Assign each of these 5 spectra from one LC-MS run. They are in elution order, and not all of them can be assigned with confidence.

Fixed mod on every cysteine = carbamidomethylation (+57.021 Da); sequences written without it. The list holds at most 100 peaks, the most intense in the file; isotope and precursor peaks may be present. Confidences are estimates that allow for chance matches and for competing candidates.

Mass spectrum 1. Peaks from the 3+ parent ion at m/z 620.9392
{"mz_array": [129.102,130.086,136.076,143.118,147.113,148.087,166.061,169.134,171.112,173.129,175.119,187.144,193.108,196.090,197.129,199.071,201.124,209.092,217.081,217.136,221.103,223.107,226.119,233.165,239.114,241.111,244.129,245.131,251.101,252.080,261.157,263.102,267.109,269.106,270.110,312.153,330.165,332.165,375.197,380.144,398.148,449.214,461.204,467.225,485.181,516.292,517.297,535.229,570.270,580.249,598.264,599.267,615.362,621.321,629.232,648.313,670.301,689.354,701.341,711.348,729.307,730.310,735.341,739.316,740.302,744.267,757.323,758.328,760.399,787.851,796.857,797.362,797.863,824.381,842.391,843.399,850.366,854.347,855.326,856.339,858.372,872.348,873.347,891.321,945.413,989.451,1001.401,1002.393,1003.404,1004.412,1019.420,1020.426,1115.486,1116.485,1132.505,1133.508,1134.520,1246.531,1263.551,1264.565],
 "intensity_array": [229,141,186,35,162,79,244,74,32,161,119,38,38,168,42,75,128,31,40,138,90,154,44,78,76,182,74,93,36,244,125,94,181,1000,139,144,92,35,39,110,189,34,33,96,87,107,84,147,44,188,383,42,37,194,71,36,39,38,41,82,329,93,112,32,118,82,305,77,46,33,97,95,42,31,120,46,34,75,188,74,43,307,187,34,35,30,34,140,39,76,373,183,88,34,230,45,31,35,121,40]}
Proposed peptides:
1) MHESLMLFDSICNNK with a sodium ion in place of a proton (+21.982 Da) (unlocalised)	90%
What each peak is:
mz,ion
129.102,y1-H2O
130.086,y1-NH3
147.113,y1
173.129,SL-CO internal
199.071,ES-H2O internal
201.124,SL internal
217.081,ES internal
217.136,LM-CO internal
239.114,HE-CO internal
241.111,a2
244.129,y2-NH3
245.131,LM internal
261.157,y2
267.109,HE internal
269.106,b2
270.110,b2 13C
312.153,ESL-H2O internal
330.165,ESL internal
332.165,SLM internal
375.197,y3
398.148,b3
461.204,ESLM internal
467.225,HESL internal
485.181,b4
535.229,y4
570.270,a5
580.249,b5-H2O
598.264,b5
599.267,b5 13C
648.313,y5
729.307,b6
730.310,b6 13C
735.341,y6
787.851,y13-H2O++
796.857,y13++
797.362,y13++ 13C
797.863,y13++ 13C2
824.381,b7-H2O
842.391,b7
843.399,b7 13C
854.347,y7-H2O
855.326,y7-NH3
872.348,y7
873.347,y7 13C
989.451,b8
1001.401,y8-H2O
1002.393,y8-NH3
1003.404,y8-NH3 13C
1019.420,y8
1020.426,y8 13C
1115.486,y9-NH3
1116.485,y9-NH3 13C
1132.505,y9
1133.508,y9 13C
1134.520,y9 13C2
1246.531,y10-NH3
1263.551,y10
1264.565,y10 13C

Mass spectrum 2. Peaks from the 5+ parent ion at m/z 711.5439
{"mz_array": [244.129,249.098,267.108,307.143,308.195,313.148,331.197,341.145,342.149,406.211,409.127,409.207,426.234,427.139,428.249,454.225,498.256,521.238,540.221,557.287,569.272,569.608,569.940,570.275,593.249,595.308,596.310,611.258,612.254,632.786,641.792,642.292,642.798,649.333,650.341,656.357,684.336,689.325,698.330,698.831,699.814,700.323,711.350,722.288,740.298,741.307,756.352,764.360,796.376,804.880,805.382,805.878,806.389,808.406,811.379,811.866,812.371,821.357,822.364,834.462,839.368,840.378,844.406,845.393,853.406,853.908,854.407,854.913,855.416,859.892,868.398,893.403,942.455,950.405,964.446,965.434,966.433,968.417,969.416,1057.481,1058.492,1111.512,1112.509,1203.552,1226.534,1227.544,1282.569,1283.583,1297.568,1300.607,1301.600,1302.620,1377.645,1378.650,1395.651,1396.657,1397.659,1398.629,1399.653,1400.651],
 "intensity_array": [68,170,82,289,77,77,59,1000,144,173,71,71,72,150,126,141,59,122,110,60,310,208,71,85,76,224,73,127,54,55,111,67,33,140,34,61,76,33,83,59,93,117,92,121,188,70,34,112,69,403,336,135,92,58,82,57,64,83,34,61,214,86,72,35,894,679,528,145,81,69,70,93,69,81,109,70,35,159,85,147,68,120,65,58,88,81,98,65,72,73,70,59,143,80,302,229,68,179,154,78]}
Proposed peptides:
1) (ac)-SHCIAEVEKDAIPENLPPLTADFAEDKDVCK	90%
What each peak is:
mz,ion
244.129,KD internal
249.098,b2-H2O
267.108,b2
307.143,y2
308.195,LPP internal
341.145,PEN internal
342.149,PEN internal 13C
406.211,y3
409.127,b3-H2O
427.139,b3
428.249,KDAI internal
454.225,IPEN internal
498.256,PLTAD internal
521.238,y4
540.221,b4
569.272,y15+++
569.608,y15+++ 13C
569.940,y15+++ 13C2
570.275,y15+++ 13C3
593.249,b5-H2O
595.308,PPLTAD internal
596.310,PPLTAD internal 13C
611.258,b5
632.786,b11-H2O++
641.792,b11++
642.292,b11++ 13C
642.798,b11++ 13C2
649.333,y5
650.341,y5 13C
689.325,b12-H2O++
698.330,b12++
698.831,b12++ 13C
699.814,y12++
722.288,b6-H2O
740.298,b6
741.307,b6 13C
756.352,y13++
764.360,y6
796.376,y14-NH3++
804.880,y14++
805.382,y14++ 13C
805.878,y14++ 13C2
811.379,b14++
821.357,b7-H2O
822.364,b7-H2O 13C
839.368,b7
840.378,b7 13C
844.406,y15-H2O++
853.406,y15++
853.908,y15++ 13C
854.407,y15++ 13C2
854.913,y15++ 13C3
859.892,b15-NH3++
868.398,b15++
893.403,y7
950.405,b8-H2O
964.446,y8
968.417,b8
969.416,b8 13C
1111.512,y9
1112.509,y9 13C
1226.534,y10
1227.544,y10 13C
1282.569,b11
1283.583,b11 13C
1297.568,y11
1377.645,b12-H2O
1378.650,b12-H2O 13C
1395.651,b12
1396.657,b12 13C
1397.659,b12 13C2
1398.629,y12

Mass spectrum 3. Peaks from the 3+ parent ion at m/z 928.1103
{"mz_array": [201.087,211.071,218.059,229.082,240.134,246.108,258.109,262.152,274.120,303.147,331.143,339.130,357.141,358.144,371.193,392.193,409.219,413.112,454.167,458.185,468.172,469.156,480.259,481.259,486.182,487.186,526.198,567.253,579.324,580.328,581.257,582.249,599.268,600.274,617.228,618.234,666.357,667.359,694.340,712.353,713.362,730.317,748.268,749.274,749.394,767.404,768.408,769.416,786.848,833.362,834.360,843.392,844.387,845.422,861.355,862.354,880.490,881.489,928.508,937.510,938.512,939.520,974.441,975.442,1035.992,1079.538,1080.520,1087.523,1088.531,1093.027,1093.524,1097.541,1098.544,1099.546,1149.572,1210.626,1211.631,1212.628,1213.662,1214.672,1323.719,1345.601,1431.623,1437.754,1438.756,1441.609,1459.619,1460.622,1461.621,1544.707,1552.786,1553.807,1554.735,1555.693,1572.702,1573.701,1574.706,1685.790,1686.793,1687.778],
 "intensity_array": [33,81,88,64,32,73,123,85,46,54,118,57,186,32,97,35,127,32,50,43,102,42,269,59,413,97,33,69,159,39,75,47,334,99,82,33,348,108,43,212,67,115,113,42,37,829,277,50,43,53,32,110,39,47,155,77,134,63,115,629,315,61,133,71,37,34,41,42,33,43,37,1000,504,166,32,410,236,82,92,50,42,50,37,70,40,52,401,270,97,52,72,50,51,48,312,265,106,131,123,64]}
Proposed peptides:
1) (ac)-ADQELLMYSHDNIICGITSVAFSR	35%
What each peak is:
mz,ion
201.087,a2
211.071,b2-H2O
218.059,CG internal
229.082,b2
258.109,QE internal
262.152,y2
274.120,IC internal
331.143,ICG internal
339.130,b3-H2O
357.141,b3
358.144,b3 13C
371.193,QEL internal
392.193,y3-NH3
409.219,y3
454.167,SHDN internal
468.172,b4-H2O
469.156,b4-NH3
480.259,y4
481.259,y4 13C
486.182,b4
487.186,b4 13C
579.324,y5
580.328,y5 13C
581.257,b5-H2O
599.268,b5
600.274,b5 13C
666.357,y6
667.359,y6 13C
694.340,b6-H2O
712.353,b6
713.362,b6 13C
730.317,b12++
749.394,y7-H2O
767.404,y7
768.408,y7 13C
769.416,y7 13C2
786.848,b13++
843.392,b7
845.422,y15++
880.490,y8
881.489,y8 13C
937.510,y9
938.512,y9 13C
939.520,y9 13C2
1035.992,y18++
1079.538,y10-H2O
1080.520,y10-NH3
1097.541,y10
1098.544,y10 13C
1099.546,y10 13C2
1210.626,y11
1211.631,y11 13C
1212.628,y11 13C2
1323.719,y12
1431.623,a12
1437.754,y13
1438.756,y13 13C
1441.609,b12-H2O
1459.619,b12
1460.622,b12 13C
1461.621,b12 13C2
1544.707,a13
1552.786,y14
1572.702,b13
1573.701,b13 13C
1574.706,b13 13C2
1685.790,b14
1686.793,b14 13C

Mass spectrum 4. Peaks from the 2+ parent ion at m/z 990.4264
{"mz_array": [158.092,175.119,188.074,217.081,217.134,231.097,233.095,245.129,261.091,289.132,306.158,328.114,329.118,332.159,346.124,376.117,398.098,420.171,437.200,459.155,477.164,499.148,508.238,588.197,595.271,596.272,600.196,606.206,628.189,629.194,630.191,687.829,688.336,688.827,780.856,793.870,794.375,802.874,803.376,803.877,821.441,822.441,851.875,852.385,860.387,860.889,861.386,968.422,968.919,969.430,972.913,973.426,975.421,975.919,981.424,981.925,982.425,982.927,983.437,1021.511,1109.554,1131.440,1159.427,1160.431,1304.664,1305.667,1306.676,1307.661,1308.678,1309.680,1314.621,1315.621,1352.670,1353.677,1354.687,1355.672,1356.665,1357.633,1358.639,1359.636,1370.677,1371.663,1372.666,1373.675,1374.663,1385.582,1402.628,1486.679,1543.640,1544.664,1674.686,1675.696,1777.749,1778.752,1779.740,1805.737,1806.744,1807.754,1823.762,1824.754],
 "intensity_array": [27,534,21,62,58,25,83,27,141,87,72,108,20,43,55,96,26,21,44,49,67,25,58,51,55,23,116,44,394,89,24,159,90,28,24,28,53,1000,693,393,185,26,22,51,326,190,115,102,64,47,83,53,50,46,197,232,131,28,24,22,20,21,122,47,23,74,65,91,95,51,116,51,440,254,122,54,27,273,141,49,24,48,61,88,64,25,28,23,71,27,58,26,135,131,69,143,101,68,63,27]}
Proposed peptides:
1) MEDTEPFSAELLSAMMR with a sodium ion in place of a proton (+21.982 Da); the site is not settled	90%
What each peak is:
mz,ion
158.092,y1-NH3
175.119,y1
217.081,DT internal
217.134,PF-CO internal
233.095,a2
245.129,PF internal
261.091,b2
289.132,y2-NH3
306.158,y2
328.114,EDT-H2O internal
329.118,EDT-H2O internal 13C
332.159,PFS internal
346.124,EDT internal
376.117,b3
420.171,y3-NH3
437.200,y3
459.155,b4-H2O
477.164,b4
508.238,y4
595.271,y5
596.272,y5 13C
600.196,a5
628.189,b5
629.194,b5 13C
793.870,y14-H2O++
794.375,y14-H2O++ 13C
802.874,y14++
803.376,y14++ 13C
803.877,y14++ 13C2
821.441,y7
822.441,y7 13C
851.875,y15-NH3++
860.387,y15++
860.889,y15++ 13C
861.386,y15++ 13C2
981.424,p-H2O++
981.925,p-H2O++ 13C
982.425,p-H2O++ 13C2
982.927,p-H2O++ 13C3
1021.511,y9
1159.427,b10
1160.431,b10 13C
1352.670,y12
1353.677,y12 13C
1354.687,y12 13C2
1385.582,b12
1486.679,y13-NH3
1543.640,b14
1674.686,b15
1675.696,b15 13C
1777.749,a16
1778.752,a16 13C
1779.740,a16 13C2
1805.737,b16
1806.744,b16 13C
1807.754,b16 13C2

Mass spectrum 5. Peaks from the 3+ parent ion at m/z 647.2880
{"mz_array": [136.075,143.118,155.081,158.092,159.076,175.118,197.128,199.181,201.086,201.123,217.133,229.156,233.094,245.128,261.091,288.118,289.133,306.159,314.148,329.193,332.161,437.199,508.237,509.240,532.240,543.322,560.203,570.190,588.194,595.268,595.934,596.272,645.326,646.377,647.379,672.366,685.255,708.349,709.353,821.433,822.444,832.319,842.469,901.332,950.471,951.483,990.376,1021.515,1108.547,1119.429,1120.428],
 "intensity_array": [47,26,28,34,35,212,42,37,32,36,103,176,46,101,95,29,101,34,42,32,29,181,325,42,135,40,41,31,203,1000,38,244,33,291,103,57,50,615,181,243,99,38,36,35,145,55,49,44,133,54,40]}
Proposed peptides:
1) MED(-h2o)TEPFSAELLSAMMR	45%
2) MEDT(-h2o)EPFSAELLSAMMR	30%
3) MEDTE(-h2o)PFSAELLSAMMR	10%
What each peak is (best match):
mz,ion
158.092,y1-NH3
159.076,SA internal
175.118,y1
201.086,AE internal
201.123,LS internal
217.133,PF-CO internal
233.094,a2
245.128,PF internal
261.091,b2
288.118,SAE internal
289.133,y2-NH3
306.159,y2
314.148,PFS-H2O internal
332.161,PFS internal
437.199,y3
508.237,y4
509.240,y4 13C
532.240,PFSAE internal
560.203,a5
570.190,b5-H2O
588.194,b5
595.268,y5
596.272,y5 13C
645.326,PFSAEL internal
685.255,b6
708.349,y6
709.353,y6 13C
821.433,y7
822.444,y7 13C
832.319,b7
901.332,b8-H2O
950.471,y8
990.376,b9
1021.515,y9
1108.547,y10
1119.429,b10
1120.428,b10 13C

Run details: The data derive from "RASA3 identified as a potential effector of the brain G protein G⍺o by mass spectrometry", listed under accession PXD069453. organism=Mus musculus. The sample: material: whole brain lysate immunoprecipitate; treatment: anti-Gαo IP, GDP; dose: 100 µM nucleotide; extract: gel plug in-gel tryptic digest. The protein sample was treated with trypsin for digestion. Spectra from Q Exactive Plus.